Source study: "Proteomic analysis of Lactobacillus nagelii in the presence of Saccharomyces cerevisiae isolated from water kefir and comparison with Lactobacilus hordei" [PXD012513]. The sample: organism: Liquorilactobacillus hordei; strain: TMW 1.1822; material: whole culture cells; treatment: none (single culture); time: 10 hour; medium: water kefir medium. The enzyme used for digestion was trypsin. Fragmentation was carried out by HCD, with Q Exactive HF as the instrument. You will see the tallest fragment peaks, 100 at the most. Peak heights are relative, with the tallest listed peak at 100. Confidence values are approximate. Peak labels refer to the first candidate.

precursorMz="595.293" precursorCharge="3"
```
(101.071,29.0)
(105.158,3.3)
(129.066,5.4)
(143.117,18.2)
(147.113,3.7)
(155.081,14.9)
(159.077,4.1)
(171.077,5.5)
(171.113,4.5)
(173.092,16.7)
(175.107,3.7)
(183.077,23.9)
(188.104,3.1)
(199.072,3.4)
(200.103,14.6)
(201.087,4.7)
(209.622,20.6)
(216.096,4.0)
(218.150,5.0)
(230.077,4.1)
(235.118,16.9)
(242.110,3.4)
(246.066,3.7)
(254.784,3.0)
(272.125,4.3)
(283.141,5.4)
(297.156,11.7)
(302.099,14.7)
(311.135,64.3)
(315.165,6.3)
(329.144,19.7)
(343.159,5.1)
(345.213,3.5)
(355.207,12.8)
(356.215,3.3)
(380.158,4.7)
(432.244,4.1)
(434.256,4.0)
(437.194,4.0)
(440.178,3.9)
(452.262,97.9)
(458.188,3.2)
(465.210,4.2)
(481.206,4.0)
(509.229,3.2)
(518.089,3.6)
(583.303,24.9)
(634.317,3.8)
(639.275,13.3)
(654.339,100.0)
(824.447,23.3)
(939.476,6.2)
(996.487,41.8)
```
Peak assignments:
  147.113 y1 +K
  218.150 y2 +A
  355.207 y3 +H
  452.262 y4 +P
  583.303 y5 +M
  654.339 y6 +A
  824.447 y8 +GI
  939.476 y9 +D
  996.487 y10 +G
  634.317 y13++ +TGI
  201.087 b2 +EA
  329.144 b3 +Q
  183.077 b2-H2O
  311.135 b3-H2O
  173.092 a2
  143.117 int. GI-CO
  159.077 int. TG
  171.113 int. GI
  188.104 int. QS-CO
  200.103 int. AQ
  216.096 int. QS
  230.077 int. GDG
  235.118 int. PH
  343.159 int. GIGD
  437.194 int. AMPH
  101.071 immonium Q
Proposed sequence: EAQSTTGIGDGIAMPHAK 0.99
Modified residues: none | Molecular formula: C74H122N22O27S | Explained intensity: 77% | Bond coverage: 12 of 17 | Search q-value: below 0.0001 | Stretches of unproven order: E1-A2, S4-T5, T6-I8, G11-I12